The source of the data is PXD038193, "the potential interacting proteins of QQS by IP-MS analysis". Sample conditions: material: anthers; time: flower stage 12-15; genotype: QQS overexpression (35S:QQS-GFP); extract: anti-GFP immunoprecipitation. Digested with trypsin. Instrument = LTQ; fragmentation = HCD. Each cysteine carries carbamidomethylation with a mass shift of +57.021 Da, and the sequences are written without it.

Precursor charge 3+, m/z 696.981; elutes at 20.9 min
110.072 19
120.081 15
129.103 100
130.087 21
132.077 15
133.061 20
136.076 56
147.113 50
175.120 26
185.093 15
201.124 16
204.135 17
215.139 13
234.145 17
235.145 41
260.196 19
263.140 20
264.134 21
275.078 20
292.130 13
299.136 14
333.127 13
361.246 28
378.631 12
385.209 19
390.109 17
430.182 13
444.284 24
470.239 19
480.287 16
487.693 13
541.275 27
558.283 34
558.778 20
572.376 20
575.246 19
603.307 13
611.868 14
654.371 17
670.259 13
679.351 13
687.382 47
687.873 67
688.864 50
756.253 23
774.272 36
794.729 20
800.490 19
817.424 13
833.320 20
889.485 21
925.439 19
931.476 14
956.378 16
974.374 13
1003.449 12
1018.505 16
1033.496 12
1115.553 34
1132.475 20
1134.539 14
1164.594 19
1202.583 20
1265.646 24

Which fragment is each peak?
129.103 y1-18, 136.076 immonium Y, 147.113 y1, 774.272 b7, 1115.553 y10, 558.283 y10(2+), 541.275 y5, 756.253 b7-18, 130.087 y1-17, 1202.583 y11, 110.072 immonium H, 385.209 int ISPS, 470.239 y4, 204.135 y2, 1018.505 y9, 956.378 b9-18, 299.136 int PSN, 931.476 y8, 974.374 b9, 817.424 y7, 487.693 b9(2+), 378.631 b7-18(2+)

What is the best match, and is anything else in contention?
#1 CTHGGCTISPSNYIAHEGK [high]

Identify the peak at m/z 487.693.
m/z 487.693 is identified as b9(2+), representing the first 9 residues (CTHGGCTIS), charge 2+.

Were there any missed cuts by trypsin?
Zero missed sites.

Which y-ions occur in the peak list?
y1, y2, y4, y5, y7, y8, y9, y10 and y11.

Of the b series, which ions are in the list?
b7 and b9.